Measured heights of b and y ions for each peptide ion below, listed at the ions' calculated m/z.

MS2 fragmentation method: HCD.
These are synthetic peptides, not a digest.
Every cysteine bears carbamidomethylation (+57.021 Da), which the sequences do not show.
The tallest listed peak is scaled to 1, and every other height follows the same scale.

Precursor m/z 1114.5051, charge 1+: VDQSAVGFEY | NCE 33
[182.0812, 0.02] <y1>
[215.1026, 0.18] <b2>
[311.1237, 0.12] <y2>
[343.1612, 0.51] <b3>
[430.1932, 0.20] <b4>
[458.1922, 0.08] <y3>
[501.2303, 1.00] <b5>
[515.2136, 0.04] <y4>
[600.2988, 0.20] <b6>
[614.2820, 0.16] <y5>
[657.3203, 0.13] <b7>
[685.3192, 0.04] <y6>
[804.3887, 0.06] <b8>
[933.4312, 0.02] <b9>

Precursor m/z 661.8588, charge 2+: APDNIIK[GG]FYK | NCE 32
[147.1128, 0.26] <y1>
[169.0972, 0.16] <b2>
[284.1241, 0.15] <b3>
[310.1761, 0.26] <y2>
[398.1670, 0.27] <b4>
[457.2445, 0.46] <y3>
[511.2511, 0.23] <b5>
[624.3351, 0.09] <b6>
[626.3402, 0.82] <y9 2+>
[699.3824, 0.66] <y4>
[812.4665, 1.00] <y5>
[866.4730, 0.05] <b7>
[925.5505, 0.26] <y6>
[1013.5414, 0.03] <b8>
[1039.5935, 0.35] <y7>
[1154.6205, 0.61] <y8>
[1176.6047, 0.03] <b9>
[1251.6732, 0.07] <y9>

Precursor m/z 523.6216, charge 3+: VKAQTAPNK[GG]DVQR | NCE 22
[175.1190, 0.08] <y1>
[228.1707, 0.19] <b2>
[299.2078, 0.02] <b3>
[300.1792, 0.04] <b6 2+>
[303.1775, 0.08] <y2>
[348.7056, 0.02] <b7 2+>
[380.2090, 0.12] <y5 2+>
[402.2459, 0.12] <y3>
[405.7271, 0.02] <b8 2+>
[427.2664, 0.05] <b4>
[485.7569, 0.95] <y7 2+>
[517.2729, 0.39] <y4>
[521.2755, 0.21] <y8 2+>
[526.7960, 0.21] <b9 2+>
[528.3140, 0.07] <b5>
[571.7993, 0.13] <y9 2+>
[584.3094, 0.11] <b10 2+>
[599.3511, 0.36] <b6>
[633.8437, 0.07] <b11 2+>
[635.8286, 0.07] <y10 2+>
[671.3471, 1.00] <y11 2+>
[697.8730, 0.10] <b12 2+>
[735.3946, 0.11] <y12 2+>
[759.4108, 0.05] <y5>
[810.4468, 0.05] <b8>
[873.4537, 0.04] <y6>
[970.5065, 0.14] <y7>
[1041.5436, 0.02] <y8>
[1142.5913, 0.01] <y9>

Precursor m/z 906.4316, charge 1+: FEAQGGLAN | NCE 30
[133.0608, 0.12] <y1>
[204.0979, 0.27] <y2>
[277.1183, 1.00] <b2>
[348.1554, 0.81] <b3>
[476.2140, 0.25] <b4>
[559.2834, 0.15] <y6>
[590.2569, 0.18] <b6>
[703.3409, 0.30] <b7>

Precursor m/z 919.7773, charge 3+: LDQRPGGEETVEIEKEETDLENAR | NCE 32
[175.1190, 0.15] <y1>
[229.1183, 0.10] <b2>
[246.1561, 0.05] <y2>
[357.1768, 0.03] <b3>
[360.1990, 0.18] <y3>
[489.2416, 0.10] <y4>
[491.7331, 0.08] <b9 2+>
[513.2780, 0.21] <b4>
[542.2569, 0.26] <b10 2+>
[591.7911, 0.10] <b11 2+>
[602.3256, 0.46] <y5>
[602.7938, 0.38] <y10 2+>
[656.3124, 0.28] <b12 2+>
[667.3151, 0.10] <y11 2+>
[712.8544, 0.03] <b13 2+>
[717.3526, 0.23] <y6>
[723.8572, 0.18] <y12 2+>
[724.3737, 0.08] <b7>
[788.3785, 0.08] <y13 2+>
[818.4003, 0.46] <y7>
[837.9127, 0.05] <y14 2+>
[841.4232, 0.05] <b15 2+>
[853.4163, 0.05] <b8>
[905.9445, 0.21] <b16 2+>
[947.4429, 0.64] <y8>
[970.4658, 0.15] <b17 2+>
[982.4589, 0.10] <b9>
[1020.9896, 0.05] <b18 2+>
[1076.4855, 1.00] <y9>
[1078.5032, 0.21] <b19 2+>
[1083.5065, 0.36] <b10>
[1123.0270, 0.13] <y20 2+>
[1182.5750, 0.23] <b11>
[1204.5804, 0.41] <y10>
[1256.5879, 0.03] <b22 2+>
[1311.6176, 0.49] <b12>
[1333.6230, 0.33] <y11>
[1424.7015, 0.18] <b13>
[1553.7441, 0.23] <b14>
[1575.7496, 0.08] <y13>

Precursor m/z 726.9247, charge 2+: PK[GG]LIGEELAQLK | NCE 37
[147.1128, 0.50] <y1>
[260.1969, 0.45] <y2>
[340.1979, 0.59] <b2>
[376.7187, 0.05] <b6 2+>
[388.2554, 0.19] <y3>
[441.2400, 0.17] <b7 2+>
[453.2820, 0.64] <b3>
[459.2926, 0.36] <y4>
[497.7820, 0.07] <b8 2+>
[566.3660, 0.41] <b4>
[572.3766, 0.18] <y5>
[623.3875, 0.12] <b5>
[701.4192, 0.11] <y6>
[752.4301, 0.27] <b6>
[830.4618, 0.08] <y7>
[881.4727, 1.00] <b7>
[887.4833, 0.59] <y8>
[994.5568, 0.27] <b8>
[1000.5673, 0.43] <y9>
[1065.5939, 0.32] <b9>
[1113.6514, 0.37] <y10>
[1193.6525, 0.09] <b10>

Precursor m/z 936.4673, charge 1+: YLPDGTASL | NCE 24
[277.1547, 0.02] <b2>
[546.2559, 0.02] <b5>
[647.3035, 0.08] <b6>
[660.3199, 1.00] <y7>
[718.3406, 0.13] <b7>
[773.4039, 0.02] <y8>
[805.3727, 0.08] <b8>

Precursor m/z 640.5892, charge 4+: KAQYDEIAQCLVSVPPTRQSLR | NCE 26
[175.1190, 0.04] <y1>
[328.1979, 0.01] <b3>
[413.9105, 0.01] <y11 3+>
[424.7111, 0.04] <b7 2+>
[460.2296, 0.08] <b8 2+>
[477.7776, 0.23] <y8 2+>
[504.9487, 0.06] <y13 3+>
[524.2589, 0.05] <b9 2+>
[527.3118, 0.12] <y9 2+>
[547.6349, 0.06] <y14 3+>
[570.8278, 0.81] <y10 2+>
[604.2742, 0.14] <b10 2+>
[620.3621, 1.00] <y11 2+>
[660.8163, 0.04] <b11 2+>
[676.9041, 0.51] <y12 2+>
[710.3505, 0.01] <b12 2+>
[735.3308, 0.13] <b6>
[756.9194, 0.49] <y13 2+>
[787.4058, 0.01] <y20 3+>
[820.9487, 0.11] <y14 2+>
[848.4149, 0.20] <b7>
[856.4672, 0.05] <y15 2+>
[919.4520, 0.15] <b8>
[1047.5105, 0.07] <b9>
[1207.5413, 0.02] <b10>

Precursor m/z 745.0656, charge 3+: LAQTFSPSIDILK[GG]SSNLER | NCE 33
[175.1190, 0.16] <y1>
[185.1284, 0.26] <b2>
[304.1616, 0.09] <y2>
[313.1870, 0.13] <b3>
[417.2456, 0.06] <y3>
[474.2489, 0.11] <y7 2+>
[530.7909, 0.09] <y8 2+>
[531.2885, 0.17] <y4>
[561.3031, 0.03] <b5>
[587.3329, 0.05] <y9 2+>
[618.3206, 0.27] <y5>
[701.3884, 0.03] <y11 2+>
[705.3526, 1.00] <y6>
[744.9045, 0.02] <y12 2+>
[793.4308, 0.28] <y13 2+>
[832.4199, 0.02] <b8>
[836.9468, 0.11] <y14 2+>
[910.4811, 0.02] <y15 2+>
[947.4905, 0.63] <y7>
[961.0049, 0.03] <y16 2+>
[1060.5746, 0.43] <y8>
[1173.6586, 0.15] <y9>
[1288.6855, 0.26] <y10>
[1401.7697, 0.04] <y11>
[1488.8016, 0.06] <y12>
[1585.8544, 0.07] <y13>
[1672.8865, 0.02] <y14>

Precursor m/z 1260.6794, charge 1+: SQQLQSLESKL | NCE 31
[216.0979, 0.36] <b2>
[260.1969, 0.10] <y2>
[344.1565, 1.00] <b3>
[347.2289, 0.14] <y3>
[457.2405, 0.74] <b4>
[476.2715, 0.14] <y4>
[585.2991, 0.30] <b5>
[589.3555, 0.31] <y5>
[672.3311, 0.35] <b6>
[676.3876, 0.76] <y6>
[785.4152, 0.17] <b7>
[804.4462, 0.41] <y7>
[914.4578, 0.20] <b8>
[917.5302, 0.30] <y8>
[1001.4898, 0.10] <b9>
[1045.5887, 0.14] <y9>

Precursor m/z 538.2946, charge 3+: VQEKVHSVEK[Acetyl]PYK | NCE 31
[147.1128, 0.15] <y1>
[228.1343, 0.31] <b2>
[310.1761, 0.06] <y2>
[357.1768, 0.02] <b3>
[361.2032, 0.04] <b6 2+>
[403.2263, 0.01] <y6 2+>
[404.7192, 0.06] <b7 2+>
[407.2289, 0.40] <y3>
[454.2534, 0.01] <b8 2+>
[485.2718, 0.04] <b4>
[515.2719, 0.18] <y8 2+>
[518.7747, 0.03] <b9 2+>
[564.8060, 0.09] <y9 2+>
[577.3344, 0.19] <y4>
[584.3402, 0.02] <b5>
[603.8275, 0.14] <b10 2+>
[628.8535, 0.18] <y10 2+>
[652.3539, 0.04] <b11 2+>
[693.3748, 1.00] <y11 2+>
[706.3770, 0.26] <y5>
[721.3992, 0.05] <b6>
[733.8856, 0.03] <b12 2+>
[757.4041, 0.43] <y12 2+>
[805.4454, 0.17] <y6>
[808.4312, 0.01] <b7>
[892.4775, 0.43] <y7>
[1029.5364, 0.24] <y8>
[1128.6047, 0.08] <y9>
[1206.6477, 0.04] <b10>

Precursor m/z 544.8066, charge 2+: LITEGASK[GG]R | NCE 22
[175.1190, 0.03] <y1>
[227.1754, 0.42] <b2>
[328.2231, 0.12] <b3>
[381.1987, 0.01] <y6 2+>
[417.2568, 0.03] <y2>
[431.7225, 0.86] <y7 2+>
[457.2657, 0.08] <b4>
[488.2645, 0.09] <y8 2+>
[504.2889, 0.12] <y3>
[514.2871, 0.02] <b5>
[575.3260, 0.08] <y4>
[585.3243, 0.04] <b6>
[632.3475, 0.38] <y5>
[761.3900, 0.22] <y6>
[862.4377, 1.00] <y7>
[914.4942, 0.02] <b8>
[975.5218, 0.01] <y8>